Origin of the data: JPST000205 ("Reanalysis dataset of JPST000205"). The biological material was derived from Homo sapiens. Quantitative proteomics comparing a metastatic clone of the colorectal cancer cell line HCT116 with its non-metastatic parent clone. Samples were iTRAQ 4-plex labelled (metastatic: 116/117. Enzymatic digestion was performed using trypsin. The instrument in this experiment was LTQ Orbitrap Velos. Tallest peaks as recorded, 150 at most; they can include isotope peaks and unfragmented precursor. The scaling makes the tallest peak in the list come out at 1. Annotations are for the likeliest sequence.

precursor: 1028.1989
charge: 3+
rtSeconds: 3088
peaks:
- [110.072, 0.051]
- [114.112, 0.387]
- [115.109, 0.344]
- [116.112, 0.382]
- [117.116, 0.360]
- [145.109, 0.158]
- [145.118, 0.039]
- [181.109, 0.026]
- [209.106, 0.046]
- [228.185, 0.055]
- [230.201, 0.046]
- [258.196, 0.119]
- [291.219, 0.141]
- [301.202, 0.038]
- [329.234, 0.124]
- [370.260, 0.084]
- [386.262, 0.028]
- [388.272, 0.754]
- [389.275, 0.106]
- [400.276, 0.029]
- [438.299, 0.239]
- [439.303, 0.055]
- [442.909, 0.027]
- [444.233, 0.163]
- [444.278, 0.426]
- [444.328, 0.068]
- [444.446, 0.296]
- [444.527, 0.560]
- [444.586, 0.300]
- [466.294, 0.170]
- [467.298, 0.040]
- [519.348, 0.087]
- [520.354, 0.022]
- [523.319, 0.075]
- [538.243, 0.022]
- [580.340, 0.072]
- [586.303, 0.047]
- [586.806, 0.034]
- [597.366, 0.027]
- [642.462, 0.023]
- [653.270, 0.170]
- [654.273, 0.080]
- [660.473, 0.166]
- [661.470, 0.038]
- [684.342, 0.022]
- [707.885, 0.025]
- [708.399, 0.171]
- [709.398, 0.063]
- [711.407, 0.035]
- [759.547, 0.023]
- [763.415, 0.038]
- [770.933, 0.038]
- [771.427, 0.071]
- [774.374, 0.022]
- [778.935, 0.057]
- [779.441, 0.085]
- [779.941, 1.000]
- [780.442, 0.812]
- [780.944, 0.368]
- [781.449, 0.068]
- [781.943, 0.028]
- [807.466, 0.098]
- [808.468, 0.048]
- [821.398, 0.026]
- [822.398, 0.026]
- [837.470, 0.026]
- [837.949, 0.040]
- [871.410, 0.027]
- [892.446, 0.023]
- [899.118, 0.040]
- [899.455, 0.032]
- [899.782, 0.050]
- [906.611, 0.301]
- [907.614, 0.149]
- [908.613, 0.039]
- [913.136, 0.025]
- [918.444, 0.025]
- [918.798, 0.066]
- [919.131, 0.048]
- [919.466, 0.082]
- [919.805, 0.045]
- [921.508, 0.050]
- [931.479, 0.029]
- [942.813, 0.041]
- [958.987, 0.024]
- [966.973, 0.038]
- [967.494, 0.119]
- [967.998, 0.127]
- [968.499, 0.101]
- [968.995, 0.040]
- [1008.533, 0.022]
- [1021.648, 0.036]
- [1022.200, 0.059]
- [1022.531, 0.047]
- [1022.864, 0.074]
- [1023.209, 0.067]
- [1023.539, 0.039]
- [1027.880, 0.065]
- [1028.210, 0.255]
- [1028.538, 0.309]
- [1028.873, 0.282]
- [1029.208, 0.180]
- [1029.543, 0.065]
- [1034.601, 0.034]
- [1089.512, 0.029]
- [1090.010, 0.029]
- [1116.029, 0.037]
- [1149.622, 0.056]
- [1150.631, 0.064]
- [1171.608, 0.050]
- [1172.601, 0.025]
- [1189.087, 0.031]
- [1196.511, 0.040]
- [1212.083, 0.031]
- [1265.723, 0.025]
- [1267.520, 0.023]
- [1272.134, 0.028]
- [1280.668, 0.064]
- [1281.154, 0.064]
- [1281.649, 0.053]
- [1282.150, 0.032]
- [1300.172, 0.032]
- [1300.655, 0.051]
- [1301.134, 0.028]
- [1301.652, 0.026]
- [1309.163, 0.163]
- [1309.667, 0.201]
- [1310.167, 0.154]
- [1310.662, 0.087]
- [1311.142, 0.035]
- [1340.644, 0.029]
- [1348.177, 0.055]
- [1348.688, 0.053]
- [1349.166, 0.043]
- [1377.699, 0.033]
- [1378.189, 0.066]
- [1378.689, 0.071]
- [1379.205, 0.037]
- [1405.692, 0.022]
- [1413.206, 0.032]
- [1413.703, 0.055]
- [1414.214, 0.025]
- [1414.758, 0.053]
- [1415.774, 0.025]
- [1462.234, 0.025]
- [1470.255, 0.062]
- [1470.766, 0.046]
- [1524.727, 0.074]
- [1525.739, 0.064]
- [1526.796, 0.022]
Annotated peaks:
110.07,immonium H
114.11,reporter ion
115.11,reporter ion
116.11,reporter ion
117.12,reporter ion
145.11,whole tag
181.11,int AH-28
209.11,int AH
230.20,a1
258.20,b1
291.22,y1
329.23,b2
370.26,y2-18
388.27,y2
389.28,y2 isotope
438.30,a3
439.30,a3 isotope
466.29,b3
467.30,b3 isotope
519.35,int FVK[+144.1021]
520.35,int FVK[+144.1021] isotope
523.32,b4
538.24,int EDHR
580.34,b5
642.46,y3-18
660.47,y3
708.40,b6
709.40,b6 isotope
711.41,y9(2+)
759.55,y4
770.93,y10-18(2+)
771.43,y10-17(2+)
779.94,y10(2+)
780.44,y10(2+) isotope
780.94,y10(2+) 2nd isotope
781.45,y10(2+) 3rd isotope
807.47,b7
808.47,b7 isotope
837.47,y11(2+)
906.61,y5
907.61,y5 isotope
908.61,y5 2nd isotope
918.80,y21(3+)
919.13,y21(3+) isotope
919.47,y21(3+) 2nd isotope
919.81,y21(3+) 3rd isotope
921.51,b8
966.97,b16(2+)
967.49,y13(2+)
968.00,y13(2+) isotope
968.50,y13(2+) 2nd isotope
969.00,y13(2+) 3rd isotope
1021.65,y6
1022.20,precursor-18(3+)
1022.53,precursor-18(3+) isotope
1022.86,precursor-18(3+) 2nd isotope
1028.21,precursor(3+)
1028.54,precursor(3+) isotope
1028.87,precursor(3+) 2nd isotope
1029.21,precursor(3+) 3rd isotope
1034.60,b9
1149.62,b10
1150.63,b10 isotope
1212.08,b20(2+)
1265.72,y8
1272.13,y19-17(2+)
1280.67,b11
1300.17,y20-18(2+)
1300.66,y20-17(2+)
1309.16,y20(2+)
1309.67,y20(2+) isotope
1310.17,y20(2+) 2nd isotope
1310.66,y20(2+) 3rd isotope
1348.18,b21(2+)
1348.69,b21(2+) isotope
1377.70,y21(2+)
1378.19,y21(2+) isotope
1378.69,y21(2+) 2nd isotope
1413.21,y22(2+)
1413.70,y22(2+) isotope
1414.21,y22(2+) 2nd isotope
1524.73,b13
1525.74,b13 isotope
Best hit: [+144.1021]-LAHGGQVNLDMEDHRDEDFVK[+144.1021]PK[+144.1021] 99%
PTMs: an iTRAQ 4-plex tag on the N-terminus, an iTRAQ 4-plex tag on K21 and an iTRAQ 4-plex tag on K23 | Chemical formula: C125[13C]9H212N37[15N]3O41S | Monoisotopic mass: 3081.5667 Da | Error: +2.6 ppm | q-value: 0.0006 | Organism: Homo sapiens | Precursor neutral mass: 3081.575 Da